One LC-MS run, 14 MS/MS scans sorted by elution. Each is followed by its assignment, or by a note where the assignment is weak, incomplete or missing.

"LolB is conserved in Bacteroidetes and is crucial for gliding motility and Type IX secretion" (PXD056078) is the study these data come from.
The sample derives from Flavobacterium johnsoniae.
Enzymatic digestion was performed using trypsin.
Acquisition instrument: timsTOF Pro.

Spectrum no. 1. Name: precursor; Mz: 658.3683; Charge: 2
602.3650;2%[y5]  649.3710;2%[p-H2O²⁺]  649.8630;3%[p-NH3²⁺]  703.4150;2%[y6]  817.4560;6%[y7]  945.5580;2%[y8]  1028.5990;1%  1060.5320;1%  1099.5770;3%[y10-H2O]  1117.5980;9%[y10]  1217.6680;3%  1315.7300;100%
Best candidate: VVGDKNTSLNLR (prob. 90%)
Modified residues: none
Theoretical neutral mass: 1314.7256 Da
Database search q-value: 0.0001

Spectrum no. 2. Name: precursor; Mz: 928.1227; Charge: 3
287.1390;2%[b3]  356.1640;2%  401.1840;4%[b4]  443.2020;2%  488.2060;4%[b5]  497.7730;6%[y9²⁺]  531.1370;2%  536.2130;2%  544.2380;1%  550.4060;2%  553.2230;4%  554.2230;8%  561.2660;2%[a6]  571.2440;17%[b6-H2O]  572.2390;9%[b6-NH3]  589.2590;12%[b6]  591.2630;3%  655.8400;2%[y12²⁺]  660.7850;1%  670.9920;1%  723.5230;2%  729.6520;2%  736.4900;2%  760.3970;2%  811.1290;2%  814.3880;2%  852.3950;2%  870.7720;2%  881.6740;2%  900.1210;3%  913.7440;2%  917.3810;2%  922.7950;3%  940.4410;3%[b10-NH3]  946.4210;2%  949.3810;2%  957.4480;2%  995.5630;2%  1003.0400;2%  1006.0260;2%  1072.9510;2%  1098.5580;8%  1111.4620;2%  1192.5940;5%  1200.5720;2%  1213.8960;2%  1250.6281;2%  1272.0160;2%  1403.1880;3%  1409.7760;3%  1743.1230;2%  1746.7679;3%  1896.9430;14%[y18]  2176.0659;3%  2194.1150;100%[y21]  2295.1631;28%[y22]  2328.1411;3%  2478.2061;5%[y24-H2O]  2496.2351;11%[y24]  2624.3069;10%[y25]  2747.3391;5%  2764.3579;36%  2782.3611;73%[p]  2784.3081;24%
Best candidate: SAQNSTPSIANNTSVNTTPGSHEVLQK (prob. 90%)
Modified residues: none
Theoretical neutral mass: 2781.3529 Da
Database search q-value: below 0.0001

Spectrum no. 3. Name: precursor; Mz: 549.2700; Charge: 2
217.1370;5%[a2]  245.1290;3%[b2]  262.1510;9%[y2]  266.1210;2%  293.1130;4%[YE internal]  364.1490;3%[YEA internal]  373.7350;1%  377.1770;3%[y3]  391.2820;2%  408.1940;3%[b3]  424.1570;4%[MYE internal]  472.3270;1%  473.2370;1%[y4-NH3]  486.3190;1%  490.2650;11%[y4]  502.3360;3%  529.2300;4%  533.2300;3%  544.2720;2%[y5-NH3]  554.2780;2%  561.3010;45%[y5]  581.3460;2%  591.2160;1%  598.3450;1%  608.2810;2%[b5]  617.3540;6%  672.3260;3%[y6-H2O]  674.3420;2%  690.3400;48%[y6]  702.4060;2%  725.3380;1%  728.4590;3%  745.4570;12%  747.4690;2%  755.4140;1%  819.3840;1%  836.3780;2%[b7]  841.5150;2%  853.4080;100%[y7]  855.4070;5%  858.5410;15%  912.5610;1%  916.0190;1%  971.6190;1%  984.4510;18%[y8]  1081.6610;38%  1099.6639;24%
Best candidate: LMYEALDSR (prob. 99%)
Modified residues: none
Theoretical neutral mass: 1096.5223 Da
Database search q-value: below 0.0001

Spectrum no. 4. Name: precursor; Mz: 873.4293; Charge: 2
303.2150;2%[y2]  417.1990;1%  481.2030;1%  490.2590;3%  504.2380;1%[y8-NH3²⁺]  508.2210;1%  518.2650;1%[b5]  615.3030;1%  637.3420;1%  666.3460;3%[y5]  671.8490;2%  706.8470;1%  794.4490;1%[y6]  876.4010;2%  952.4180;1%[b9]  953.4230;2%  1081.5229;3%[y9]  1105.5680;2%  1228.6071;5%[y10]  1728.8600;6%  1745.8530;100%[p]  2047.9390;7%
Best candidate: FGEAIFGDDKSFEKR (prob. 90%)
Modified residues: none
Theoretical neutral mass: 1744.8420 Da
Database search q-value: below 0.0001

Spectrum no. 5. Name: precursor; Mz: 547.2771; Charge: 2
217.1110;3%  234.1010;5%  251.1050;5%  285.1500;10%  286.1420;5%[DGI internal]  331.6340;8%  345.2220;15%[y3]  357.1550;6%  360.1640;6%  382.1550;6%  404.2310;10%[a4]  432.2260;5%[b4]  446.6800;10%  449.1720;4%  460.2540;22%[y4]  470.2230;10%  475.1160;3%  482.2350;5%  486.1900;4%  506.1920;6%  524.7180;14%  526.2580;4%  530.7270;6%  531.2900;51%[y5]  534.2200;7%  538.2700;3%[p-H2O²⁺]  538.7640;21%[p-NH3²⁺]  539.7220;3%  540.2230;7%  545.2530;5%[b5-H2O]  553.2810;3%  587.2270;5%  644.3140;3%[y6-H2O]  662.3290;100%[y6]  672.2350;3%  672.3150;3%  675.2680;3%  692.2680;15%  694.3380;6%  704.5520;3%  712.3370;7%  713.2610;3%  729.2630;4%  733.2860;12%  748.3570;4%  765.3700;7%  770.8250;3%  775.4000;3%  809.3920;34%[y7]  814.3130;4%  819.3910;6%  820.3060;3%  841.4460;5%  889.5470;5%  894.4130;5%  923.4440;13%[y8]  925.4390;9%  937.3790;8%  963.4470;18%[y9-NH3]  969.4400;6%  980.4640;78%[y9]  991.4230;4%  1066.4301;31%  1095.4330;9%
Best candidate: IGNFMADGIR (prob. 99%)
Modified residues: none
Theoretical neutral mass: 1092.5386 Da
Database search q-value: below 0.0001

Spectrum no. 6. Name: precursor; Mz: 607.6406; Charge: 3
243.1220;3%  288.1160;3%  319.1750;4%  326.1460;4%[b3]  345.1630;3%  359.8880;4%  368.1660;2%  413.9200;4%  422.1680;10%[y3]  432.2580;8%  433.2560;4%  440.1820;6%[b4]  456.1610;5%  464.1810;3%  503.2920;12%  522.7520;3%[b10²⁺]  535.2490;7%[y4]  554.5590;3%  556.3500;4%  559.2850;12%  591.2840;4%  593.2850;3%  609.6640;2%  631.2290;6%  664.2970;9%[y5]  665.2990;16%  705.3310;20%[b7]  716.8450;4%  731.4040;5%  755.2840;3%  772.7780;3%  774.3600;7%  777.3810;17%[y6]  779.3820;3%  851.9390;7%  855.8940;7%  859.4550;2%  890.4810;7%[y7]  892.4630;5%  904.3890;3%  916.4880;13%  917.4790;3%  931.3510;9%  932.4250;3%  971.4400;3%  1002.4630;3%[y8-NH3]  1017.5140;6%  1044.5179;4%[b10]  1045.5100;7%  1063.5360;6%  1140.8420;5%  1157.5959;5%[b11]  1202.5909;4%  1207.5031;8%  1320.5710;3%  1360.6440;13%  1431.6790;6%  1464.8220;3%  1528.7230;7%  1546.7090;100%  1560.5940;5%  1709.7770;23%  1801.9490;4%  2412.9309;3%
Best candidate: TSHNPPAPELLELC[+57.0215]DK (prob. 90%)
Modified residues: carbamidomethylation on C14
Theoretical neutral mass: 1819.8774 Da
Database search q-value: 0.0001
Probably mixed in: LYDAC[+57.0215]HFGGADLAIGSR/3 at m/z 608.29, with 319.1750 [y3], 432.2580 [y4], 503.2920 [y5], 731.4040 [y7], 916.4880 [y10], 1320.5710 [b12], 1360.6440 [y13], 1431.6790 [y14], 1546.7090 [y15], 1709.7770 [y16]

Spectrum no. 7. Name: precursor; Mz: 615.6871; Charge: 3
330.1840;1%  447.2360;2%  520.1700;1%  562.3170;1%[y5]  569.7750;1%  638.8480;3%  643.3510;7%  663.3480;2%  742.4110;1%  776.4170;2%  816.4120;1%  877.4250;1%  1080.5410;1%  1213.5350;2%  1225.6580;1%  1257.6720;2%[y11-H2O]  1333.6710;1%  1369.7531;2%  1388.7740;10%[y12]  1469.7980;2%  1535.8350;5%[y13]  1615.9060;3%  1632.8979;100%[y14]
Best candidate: IVPFIDRTELVNTTVK (prob. 90%)
Modified residues: none
Theoretical neutral mass: 1844.0407 Da
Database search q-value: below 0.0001

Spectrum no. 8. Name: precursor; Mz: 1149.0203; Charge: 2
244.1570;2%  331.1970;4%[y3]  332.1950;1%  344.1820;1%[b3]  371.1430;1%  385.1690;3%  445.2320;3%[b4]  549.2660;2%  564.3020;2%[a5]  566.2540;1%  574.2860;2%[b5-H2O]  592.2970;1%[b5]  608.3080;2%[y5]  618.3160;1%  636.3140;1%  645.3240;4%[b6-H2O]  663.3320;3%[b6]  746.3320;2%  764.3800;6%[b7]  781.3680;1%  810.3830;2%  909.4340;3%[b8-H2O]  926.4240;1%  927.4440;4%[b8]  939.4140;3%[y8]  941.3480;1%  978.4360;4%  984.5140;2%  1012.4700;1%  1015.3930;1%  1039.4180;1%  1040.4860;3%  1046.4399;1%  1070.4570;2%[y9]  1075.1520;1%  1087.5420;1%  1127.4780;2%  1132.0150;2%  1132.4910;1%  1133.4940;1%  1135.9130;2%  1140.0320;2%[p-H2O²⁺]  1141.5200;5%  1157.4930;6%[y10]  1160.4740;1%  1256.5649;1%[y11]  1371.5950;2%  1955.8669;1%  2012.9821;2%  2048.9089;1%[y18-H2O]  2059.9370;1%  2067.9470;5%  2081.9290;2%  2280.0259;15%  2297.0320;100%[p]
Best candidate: TELTFATYNVSMESDNYSPK (prob. 99%)
Modified residues: none
Theoretical neutral mass: 2296.0205 Da
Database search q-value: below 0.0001

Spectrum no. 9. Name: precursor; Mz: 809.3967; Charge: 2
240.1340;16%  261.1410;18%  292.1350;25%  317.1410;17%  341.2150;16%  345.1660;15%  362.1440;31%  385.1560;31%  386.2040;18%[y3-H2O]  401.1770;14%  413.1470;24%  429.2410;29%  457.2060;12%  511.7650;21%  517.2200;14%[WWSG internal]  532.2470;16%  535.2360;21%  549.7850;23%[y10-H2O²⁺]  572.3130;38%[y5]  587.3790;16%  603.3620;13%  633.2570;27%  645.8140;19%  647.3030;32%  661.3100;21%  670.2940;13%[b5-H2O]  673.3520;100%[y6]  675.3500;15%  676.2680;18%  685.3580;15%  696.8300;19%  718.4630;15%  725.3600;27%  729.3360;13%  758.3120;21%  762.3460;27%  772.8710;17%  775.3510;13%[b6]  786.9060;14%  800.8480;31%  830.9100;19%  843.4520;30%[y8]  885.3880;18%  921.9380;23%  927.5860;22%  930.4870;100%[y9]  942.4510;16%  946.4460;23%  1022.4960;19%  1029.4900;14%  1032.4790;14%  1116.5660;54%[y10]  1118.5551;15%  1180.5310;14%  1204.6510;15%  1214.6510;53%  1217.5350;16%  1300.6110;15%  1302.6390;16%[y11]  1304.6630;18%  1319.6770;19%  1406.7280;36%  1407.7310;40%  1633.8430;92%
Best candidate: VDTWWSGLTPAEQK (prob. 90%)
Modified residues: none
Theoretical neutral mass: 1616.7835 Da
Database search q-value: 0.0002

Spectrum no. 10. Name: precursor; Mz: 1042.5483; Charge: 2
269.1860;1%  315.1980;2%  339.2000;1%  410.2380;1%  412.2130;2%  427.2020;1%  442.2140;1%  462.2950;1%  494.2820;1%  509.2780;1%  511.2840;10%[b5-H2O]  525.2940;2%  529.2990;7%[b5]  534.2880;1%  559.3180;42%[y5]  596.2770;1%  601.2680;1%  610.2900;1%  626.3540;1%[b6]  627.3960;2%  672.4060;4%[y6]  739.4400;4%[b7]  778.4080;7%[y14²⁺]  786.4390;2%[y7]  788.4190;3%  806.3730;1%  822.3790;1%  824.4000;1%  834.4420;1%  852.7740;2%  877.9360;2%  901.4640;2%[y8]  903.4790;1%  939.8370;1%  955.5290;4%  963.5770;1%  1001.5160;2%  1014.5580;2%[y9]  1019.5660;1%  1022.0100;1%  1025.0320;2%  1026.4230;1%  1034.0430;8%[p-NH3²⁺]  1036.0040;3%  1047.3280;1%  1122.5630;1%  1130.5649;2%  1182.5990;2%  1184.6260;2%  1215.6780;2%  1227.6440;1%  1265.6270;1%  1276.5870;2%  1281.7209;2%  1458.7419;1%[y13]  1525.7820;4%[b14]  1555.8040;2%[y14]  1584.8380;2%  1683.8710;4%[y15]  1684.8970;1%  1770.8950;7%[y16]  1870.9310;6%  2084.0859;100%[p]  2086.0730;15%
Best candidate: TIVSQPLSEDLDNIPSLSR (prob. 99%)
Modified residues: none
Theoretical neutral mass: 2083.0797 Da
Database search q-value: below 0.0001

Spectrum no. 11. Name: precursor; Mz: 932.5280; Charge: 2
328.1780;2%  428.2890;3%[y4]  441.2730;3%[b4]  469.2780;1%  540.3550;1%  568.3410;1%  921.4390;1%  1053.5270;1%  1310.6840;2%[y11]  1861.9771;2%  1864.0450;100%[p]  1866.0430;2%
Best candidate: VIDIIKEYGEYIPLAK (prob. 60%)

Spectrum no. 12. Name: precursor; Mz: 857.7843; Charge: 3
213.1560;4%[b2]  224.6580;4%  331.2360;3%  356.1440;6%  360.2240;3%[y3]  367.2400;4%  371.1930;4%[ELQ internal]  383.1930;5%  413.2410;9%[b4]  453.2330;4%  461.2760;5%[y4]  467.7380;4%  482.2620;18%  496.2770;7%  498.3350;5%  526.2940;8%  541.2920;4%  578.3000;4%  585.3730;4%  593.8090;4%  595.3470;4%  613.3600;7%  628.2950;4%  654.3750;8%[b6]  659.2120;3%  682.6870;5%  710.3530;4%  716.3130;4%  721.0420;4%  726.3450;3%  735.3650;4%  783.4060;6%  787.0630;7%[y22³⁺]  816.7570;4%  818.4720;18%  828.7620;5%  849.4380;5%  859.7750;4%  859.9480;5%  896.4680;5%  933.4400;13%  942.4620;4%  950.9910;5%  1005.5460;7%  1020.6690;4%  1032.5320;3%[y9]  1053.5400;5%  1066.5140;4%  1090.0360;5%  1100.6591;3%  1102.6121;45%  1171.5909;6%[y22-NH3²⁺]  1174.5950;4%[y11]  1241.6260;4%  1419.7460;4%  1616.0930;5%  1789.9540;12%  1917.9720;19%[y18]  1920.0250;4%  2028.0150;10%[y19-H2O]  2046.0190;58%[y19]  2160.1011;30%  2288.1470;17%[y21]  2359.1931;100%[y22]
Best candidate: VIAELQEAADLMLAADDKNVTVNK (prob. 90%)
Modified residues: none
Theoretical neutral mass: 2570.3262 Da
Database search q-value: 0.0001

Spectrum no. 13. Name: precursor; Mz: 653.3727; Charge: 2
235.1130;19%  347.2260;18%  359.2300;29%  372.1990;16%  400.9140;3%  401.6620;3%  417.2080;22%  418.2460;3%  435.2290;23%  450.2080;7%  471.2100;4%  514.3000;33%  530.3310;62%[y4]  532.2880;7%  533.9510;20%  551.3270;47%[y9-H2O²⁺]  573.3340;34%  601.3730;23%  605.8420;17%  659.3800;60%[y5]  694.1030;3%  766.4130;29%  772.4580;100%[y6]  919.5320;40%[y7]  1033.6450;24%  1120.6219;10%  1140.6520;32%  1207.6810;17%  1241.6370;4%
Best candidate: VSSLFLELLER (prob. 90%)
Modified residues: none
Theoretical neutral mass: 1304.7340 Da
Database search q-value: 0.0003

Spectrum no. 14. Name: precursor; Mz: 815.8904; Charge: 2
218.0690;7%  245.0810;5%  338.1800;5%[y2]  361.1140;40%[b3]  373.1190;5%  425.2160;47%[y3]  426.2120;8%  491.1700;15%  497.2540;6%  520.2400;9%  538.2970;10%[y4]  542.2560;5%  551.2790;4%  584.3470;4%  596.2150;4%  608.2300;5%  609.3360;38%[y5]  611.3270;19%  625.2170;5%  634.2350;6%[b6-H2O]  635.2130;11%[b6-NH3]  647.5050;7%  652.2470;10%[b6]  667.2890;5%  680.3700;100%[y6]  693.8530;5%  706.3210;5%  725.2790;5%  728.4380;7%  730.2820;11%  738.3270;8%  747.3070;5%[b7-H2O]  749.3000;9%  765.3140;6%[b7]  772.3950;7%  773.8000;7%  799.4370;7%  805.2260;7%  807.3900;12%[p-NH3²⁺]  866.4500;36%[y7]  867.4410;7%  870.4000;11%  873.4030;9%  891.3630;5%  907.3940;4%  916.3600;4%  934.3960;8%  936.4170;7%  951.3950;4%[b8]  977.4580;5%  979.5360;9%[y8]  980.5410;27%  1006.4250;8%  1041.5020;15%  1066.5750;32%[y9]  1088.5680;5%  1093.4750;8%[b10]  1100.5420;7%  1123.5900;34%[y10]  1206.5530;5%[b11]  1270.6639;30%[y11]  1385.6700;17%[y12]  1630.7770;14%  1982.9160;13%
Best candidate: NMDFGSLWAALSYR (prob. 99%)
Modified residues: none
Theoretical neutral mass: 1629.7610 Da
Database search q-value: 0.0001